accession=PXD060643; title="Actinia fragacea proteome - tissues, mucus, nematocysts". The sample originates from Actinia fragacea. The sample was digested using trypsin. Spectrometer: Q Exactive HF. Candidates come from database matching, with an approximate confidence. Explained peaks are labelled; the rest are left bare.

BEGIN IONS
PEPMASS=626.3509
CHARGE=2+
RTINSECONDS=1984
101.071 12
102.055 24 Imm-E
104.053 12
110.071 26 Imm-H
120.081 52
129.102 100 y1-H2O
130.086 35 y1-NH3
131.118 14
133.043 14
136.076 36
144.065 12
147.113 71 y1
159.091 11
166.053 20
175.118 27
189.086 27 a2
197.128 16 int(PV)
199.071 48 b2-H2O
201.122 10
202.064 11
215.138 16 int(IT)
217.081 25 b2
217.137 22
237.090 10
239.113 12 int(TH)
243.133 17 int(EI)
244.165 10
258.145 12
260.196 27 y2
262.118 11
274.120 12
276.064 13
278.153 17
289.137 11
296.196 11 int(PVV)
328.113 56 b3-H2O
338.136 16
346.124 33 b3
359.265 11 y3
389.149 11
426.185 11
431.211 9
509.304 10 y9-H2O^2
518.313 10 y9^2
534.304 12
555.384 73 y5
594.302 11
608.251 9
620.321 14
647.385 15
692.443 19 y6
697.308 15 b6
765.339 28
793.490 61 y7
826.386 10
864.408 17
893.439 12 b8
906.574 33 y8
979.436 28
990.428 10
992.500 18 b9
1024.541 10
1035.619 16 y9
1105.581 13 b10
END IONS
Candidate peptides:
1. DTEITHPVVLK [confident]
PTMs: none | Molecular formula: C56H94N14O18 | Matched intensity: 60% | Bonds covered: 8 of 10